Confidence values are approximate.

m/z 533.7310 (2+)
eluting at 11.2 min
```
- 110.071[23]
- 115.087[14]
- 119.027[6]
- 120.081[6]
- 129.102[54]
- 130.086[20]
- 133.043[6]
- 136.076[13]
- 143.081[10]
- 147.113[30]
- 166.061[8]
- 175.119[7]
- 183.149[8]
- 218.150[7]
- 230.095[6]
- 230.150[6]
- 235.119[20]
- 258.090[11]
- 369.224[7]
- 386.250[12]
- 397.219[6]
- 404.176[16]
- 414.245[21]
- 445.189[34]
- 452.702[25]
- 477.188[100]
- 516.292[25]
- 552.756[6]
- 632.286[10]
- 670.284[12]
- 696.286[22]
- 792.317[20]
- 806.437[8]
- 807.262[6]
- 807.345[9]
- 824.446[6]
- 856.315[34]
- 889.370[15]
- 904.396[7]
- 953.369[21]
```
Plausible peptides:
1. IPC[Carbamidomethyl]AEM[Oxidation]SDK (prob. 99%)
Modified residues: carbamidomethylation on C3 and oxidation on M6
Formula: C42H71N11O17S2
Precursor error: +0.3 ppm
Intensity explained: 55%
Source protein: Titin (TTN, Q8WZ42)
Location: 7631-7639
Taxon: Homo sapiens
Precursor neutral mass: 1065.447 Da
Marked peaks:
129.102,y1-H2O
130.086,y1-NH3
133.043,imm(C(cam))
147.113,y1
183.149,a2
445.189,y8-CH4SO²⁺
477.188,y8²⁺
632.286,y6-CH4SO
696.286,y6
792.317,y7-CH4SO
856.315,y7
889.370,y8-CH4SO
953.369,y8

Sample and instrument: The sample is from Homo sapiens. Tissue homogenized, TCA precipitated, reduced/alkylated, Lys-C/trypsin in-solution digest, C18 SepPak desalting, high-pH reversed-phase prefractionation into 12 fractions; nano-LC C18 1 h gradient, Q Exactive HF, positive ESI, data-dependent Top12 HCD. Conditions of this sample: material: right atrium biopsy; clinical group: mitral valve regurgitation; fraction: 12. The sample was digested using trypsin. Fragmentation by HCD.